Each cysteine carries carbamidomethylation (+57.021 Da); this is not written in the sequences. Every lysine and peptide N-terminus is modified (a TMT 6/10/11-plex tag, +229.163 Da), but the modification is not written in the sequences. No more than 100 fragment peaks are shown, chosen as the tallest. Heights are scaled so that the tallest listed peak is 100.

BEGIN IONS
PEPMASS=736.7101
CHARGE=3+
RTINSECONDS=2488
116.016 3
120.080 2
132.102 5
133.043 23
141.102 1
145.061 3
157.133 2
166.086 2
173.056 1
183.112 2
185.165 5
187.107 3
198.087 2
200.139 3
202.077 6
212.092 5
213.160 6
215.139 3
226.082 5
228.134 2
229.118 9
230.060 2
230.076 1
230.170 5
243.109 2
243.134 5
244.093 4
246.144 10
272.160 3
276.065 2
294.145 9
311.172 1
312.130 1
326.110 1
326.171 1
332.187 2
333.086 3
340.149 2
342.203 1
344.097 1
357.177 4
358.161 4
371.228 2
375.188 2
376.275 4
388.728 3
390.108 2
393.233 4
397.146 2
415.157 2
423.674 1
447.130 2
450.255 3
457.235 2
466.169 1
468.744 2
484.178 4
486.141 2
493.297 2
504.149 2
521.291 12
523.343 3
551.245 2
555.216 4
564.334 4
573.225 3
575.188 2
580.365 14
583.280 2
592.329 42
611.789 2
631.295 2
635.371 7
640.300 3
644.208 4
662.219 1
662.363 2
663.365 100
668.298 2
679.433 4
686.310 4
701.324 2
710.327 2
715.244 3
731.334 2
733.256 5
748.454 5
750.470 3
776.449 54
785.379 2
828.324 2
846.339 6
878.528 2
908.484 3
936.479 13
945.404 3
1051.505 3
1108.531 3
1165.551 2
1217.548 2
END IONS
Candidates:
  YGAAAICN[+0.9840]GGGGASAIVIENL [low]
  YGAAAICN[+0.9840]GGGGASAIVIENI [low]
Leucine and isoleucine cannot be told apart here.
Identified fragments, assuming the first: 132.102 is y_1+, 133.043 is imm. C(cam), 145.061 is internal N[+0.9840]G-CO, 173.056 is internal N[+0.9840]G, 185.165 is internal IV-CO, 213.160 is internal IV, 215.139 is internal IE-CO, 226.082 is internal EN-H2O, 228.134 is y_2-H2O+, 229.118 is y_2-NH3+, 230.076 is internal N[+0.9840]GG, 230.170 is cleaved tag, 243.109 is internal GGGA, 243.134 is internal IE, 244.093 is internal EN, 246.144 is y_2+, 272.160 is internal SAI, 276.065 is internal CN[+0.9840], 333.086 is internal CN[+0.9840]G, 342.203 is internal VIE, 357.177 is y_3-H2O+, 358.161 is y_3-NH3+, 371.228 is internal SAIV, 375.188 is y_3+, 390.108 is internal CN[+0.9840]GG, 393.233 is b_1+, 450.255 is b_2+, 493.297 is a_3+, 521.291 is b_3+, 564.334 is a_4+, 592.329 is b_4+, 635.371 is a_5+, 663.365 is b_5+, 748.454 is a_6+, 776.449 is b_6+, 908.484 is a_7+, 936.479 is b_7+, 1051.505 is b_8+, 1108.531 is b_9+, 1165.551 is b_10+

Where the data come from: Species sampled: Chryseobacterium sp. P567. The sample: strain: WX1; material: cells; time: 24 h; medium: doxycycline degradation medium. Digestion enzyme: trypsin. MS instrument: Orbitrap Exploris 480 | fragmentation: HCD.